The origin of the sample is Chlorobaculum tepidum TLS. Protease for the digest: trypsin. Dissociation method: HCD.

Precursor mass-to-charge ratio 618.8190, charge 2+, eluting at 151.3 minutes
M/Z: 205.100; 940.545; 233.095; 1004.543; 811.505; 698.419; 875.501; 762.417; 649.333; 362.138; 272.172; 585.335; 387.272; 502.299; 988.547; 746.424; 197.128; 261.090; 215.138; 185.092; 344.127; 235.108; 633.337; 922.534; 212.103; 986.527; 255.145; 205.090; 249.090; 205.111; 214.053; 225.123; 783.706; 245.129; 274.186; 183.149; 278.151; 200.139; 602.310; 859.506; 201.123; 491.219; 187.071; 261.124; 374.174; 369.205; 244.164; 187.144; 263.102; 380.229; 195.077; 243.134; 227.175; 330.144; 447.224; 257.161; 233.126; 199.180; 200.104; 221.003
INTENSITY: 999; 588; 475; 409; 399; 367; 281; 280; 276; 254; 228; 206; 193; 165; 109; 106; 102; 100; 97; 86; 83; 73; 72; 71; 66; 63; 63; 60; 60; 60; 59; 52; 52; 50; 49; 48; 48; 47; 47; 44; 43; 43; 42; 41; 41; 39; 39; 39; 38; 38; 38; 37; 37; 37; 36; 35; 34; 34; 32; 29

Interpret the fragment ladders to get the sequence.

The precursor ion (m/z 618.8190, charge 2+) has a neutral mass of 1235.623 Da.

Starting from water plus a proton (19.018), the y series reads from the C-terminus:
y2 274.186: +255.168 = maybe R + V; order not shown
y3 387.272: +113.086 = L/I
y4 502.299: +115.027 = D
y5 649.333: +147.034 = M(+15.99)
y6 762.417: +113.084 = L/I
y7 875.501: +113.084 = L/I
y8 1004.543: +129.042 = E
Delta (MH+ - last y): 232.09 = maybe M + T; order not shown

b ladder, starting at 1.007 for a proton, read from the N-terminus:
b2 233.095: +232.088 = maybe M + T; order not shown
b3 362.138: +129.043 = E

These singly charged ions give only part of the sequence: [232.088]ELLM[+15.9949]DL[255.168]. Read L as L or I.

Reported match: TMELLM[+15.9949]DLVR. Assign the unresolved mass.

232.088: TM, 232.088 by calculation
255.168: VR, 255.170 by calculation
Whole peptide: calculated 1235.625 Da, measured 1235.623.

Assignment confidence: 99%
Peaks accounted for: 199.18 = internal-LL-CO; 205.10 = a2+; 215.14 = internal-EL-CO; 225.12 = internal-EL-H2O; 227.18 = internal-LL; 233.10 = b2+; 243.13 = internal-EL; 257.16 = y2-NH3+; 261.09 = internal-ME; 261.12 = internal-LM[+15.9949]; 274.19 = y2+; 344.13 = b3-H2O+; 362.14 = b3+; 374.17 = internal-MEL; 387.27 = y3+; 502.30 = y4+; 585.34 = y5-CH4SO+; 649.33 = y5+; 698.42 = y6-CH4SO+; 762.42 = y6+; 811.51 = y7-CH4SO+; 875.50 = y7+; 940.55 = y8-CH4SO+; 986.53 = y8-H2O+; 1004.54 = y8+